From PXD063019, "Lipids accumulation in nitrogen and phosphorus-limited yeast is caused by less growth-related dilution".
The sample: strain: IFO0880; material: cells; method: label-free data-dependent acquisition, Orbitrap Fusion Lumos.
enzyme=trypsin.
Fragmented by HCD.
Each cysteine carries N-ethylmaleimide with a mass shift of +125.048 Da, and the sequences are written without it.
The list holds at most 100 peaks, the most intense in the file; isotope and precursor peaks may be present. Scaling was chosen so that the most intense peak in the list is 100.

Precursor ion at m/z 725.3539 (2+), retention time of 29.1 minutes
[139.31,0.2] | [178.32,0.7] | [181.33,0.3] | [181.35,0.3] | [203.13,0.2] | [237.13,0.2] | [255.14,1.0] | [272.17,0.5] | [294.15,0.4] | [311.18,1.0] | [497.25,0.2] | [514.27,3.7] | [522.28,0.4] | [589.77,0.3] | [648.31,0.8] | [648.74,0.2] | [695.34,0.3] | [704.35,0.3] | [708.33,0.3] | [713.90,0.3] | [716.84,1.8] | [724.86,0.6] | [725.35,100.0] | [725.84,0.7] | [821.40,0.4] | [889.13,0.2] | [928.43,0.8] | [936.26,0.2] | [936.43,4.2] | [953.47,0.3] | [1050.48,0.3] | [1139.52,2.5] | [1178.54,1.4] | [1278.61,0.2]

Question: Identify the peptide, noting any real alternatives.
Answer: GPRPNPMADNQPR (prob. 0.99)

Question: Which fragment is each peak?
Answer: 255.14 = y2-NH3, 272.17 = y2, 294.15 = b3-NH3, 311.18 = b3, 497.25 = y4-NH3, 514.27 = y4, 522.28 = b5, 589.77 = b11 2+, 648.31 = y11 2+, 716.84 = p-NH3 2+, 725.35 = p 2+, 821.40 = b8, 928.43 = y8, 936.43 = b9, 1050.48 = b10, 1139.52 = y10, 1178.54 = b11

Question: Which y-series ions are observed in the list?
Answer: y2, y4, y8, y10 and y11.

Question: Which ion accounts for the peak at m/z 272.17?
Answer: mz=272.17; ion=y2; description=the last 2 residues (PR), charge 1+

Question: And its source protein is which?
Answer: RNA helicase (FGENESH: predicted gene_2.381, A0A0K3CDW2, Rhodotorula toruloides), residues 240 to 252 (other genes whose proteins hold it: 2).